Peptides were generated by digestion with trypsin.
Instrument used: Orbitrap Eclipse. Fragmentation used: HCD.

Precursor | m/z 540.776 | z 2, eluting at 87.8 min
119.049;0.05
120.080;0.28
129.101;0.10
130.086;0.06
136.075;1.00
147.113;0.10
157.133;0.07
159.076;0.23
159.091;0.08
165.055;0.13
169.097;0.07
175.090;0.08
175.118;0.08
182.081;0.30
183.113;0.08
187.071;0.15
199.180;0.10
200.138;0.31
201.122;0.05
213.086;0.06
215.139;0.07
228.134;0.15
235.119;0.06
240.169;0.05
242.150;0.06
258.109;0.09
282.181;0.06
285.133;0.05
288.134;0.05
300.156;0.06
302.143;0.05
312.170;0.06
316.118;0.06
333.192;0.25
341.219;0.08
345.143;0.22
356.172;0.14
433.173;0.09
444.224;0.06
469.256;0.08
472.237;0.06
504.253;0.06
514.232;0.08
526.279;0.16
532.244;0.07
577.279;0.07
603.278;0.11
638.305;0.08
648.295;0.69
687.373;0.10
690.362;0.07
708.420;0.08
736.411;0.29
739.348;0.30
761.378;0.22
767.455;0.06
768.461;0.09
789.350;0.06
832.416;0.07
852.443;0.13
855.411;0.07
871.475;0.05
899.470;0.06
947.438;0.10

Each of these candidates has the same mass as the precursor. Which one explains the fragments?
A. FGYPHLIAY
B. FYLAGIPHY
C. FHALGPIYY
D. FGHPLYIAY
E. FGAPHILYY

Candidate C.

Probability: 99%
Peaks accounted for:
182.081,y1
345.143,y2
285.133,b2
356.172,b3
469.256,b4
526.279,b5
312.170,b6²⁺
736.411,b7
899.470,b8
708.420,a7
242.150,int(ALG)
120.080,imm F
136.075,imm Y